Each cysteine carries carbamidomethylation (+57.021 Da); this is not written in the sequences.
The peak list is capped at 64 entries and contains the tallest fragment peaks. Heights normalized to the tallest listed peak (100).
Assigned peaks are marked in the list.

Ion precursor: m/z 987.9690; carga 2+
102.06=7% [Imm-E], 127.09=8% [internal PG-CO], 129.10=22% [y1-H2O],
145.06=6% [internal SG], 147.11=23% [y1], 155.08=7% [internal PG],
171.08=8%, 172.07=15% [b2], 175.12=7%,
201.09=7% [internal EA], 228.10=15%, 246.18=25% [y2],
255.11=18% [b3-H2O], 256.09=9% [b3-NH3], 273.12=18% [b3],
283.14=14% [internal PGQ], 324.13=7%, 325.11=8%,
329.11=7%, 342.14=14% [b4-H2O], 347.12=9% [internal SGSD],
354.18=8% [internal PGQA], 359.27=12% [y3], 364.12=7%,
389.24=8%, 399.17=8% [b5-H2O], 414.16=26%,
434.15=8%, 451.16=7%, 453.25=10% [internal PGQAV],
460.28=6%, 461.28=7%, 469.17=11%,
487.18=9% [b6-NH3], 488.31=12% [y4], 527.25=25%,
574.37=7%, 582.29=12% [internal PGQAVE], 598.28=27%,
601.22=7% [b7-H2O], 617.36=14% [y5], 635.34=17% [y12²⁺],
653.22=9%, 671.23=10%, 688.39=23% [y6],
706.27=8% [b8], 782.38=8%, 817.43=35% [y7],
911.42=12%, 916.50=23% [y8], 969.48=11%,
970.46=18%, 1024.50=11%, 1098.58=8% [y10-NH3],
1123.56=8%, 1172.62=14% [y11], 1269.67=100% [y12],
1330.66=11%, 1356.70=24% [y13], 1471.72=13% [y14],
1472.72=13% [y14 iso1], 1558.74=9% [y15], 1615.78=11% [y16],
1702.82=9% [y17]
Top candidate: NGTSGSDSPGQAVEAEEIVK (confident, 99%)
Mods: none
Calculated monoisotopic mass: 1973.9178 Da
Precursor mass error: +2.9 ppm
Explained intensity: 68%
Cleavages seen: 16 of 19
Protein: CTD small phosphatase-like protein 2 (CTDSPL2, Q05D32)
Protein positions: 158-177
Order not fixed by the main ion series: N1-G2, G10-A12

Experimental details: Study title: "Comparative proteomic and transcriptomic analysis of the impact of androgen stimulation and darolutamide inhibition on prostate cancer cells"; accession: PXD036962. The sample material stems from Homo sapiens. Conditions of this sample: strain: VCaP; material: prostate cancer cell line. Proteolysis: trypsin. Instrument and fragmentation method: Q Exactive Plus, HCD.